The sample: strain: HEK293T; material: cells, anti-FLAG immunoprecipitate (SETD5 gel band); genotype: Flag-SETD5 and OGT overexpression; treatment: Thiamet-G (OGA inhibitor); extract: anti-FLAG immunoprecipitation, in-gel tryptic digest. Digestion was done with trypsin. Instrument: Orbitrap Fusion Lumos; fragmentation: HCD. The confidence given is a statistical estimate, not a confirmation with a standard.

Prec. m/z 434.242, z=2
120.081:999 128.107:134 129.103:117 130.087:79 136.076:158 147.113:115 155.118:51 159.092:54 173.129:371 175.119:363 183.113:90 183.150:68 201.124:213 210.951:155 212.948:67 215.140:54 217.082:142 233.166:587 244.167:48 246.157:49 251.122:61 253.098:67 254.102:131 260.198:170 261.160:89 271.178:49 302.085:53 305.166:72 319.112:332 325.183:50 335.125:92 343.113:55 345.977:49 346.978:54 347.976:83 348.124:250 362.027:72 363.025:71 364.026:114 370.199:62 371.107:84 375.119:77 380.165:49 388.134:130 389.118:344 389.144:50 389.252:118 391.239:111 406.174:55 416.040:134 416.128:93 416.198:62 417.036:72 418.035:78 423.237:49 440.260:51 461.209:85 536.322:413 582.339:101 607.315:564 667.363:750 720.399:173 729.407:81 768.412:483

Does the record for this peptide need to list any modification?
No, nothing to report.

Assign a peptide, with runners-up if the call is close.
1. VTMFTIR - confident

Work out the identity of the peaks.
Imm-F: 120.081
a2: 173.129
y1: 175.119
b2-H2O: 183.113
b2: 201.124
y2-NH3: 271.178
y5-H2O²⁺: 325.183
TMF internal: 380.165
y3: 389.252
y4: 536.322
y5: 667.363
y6: 768.412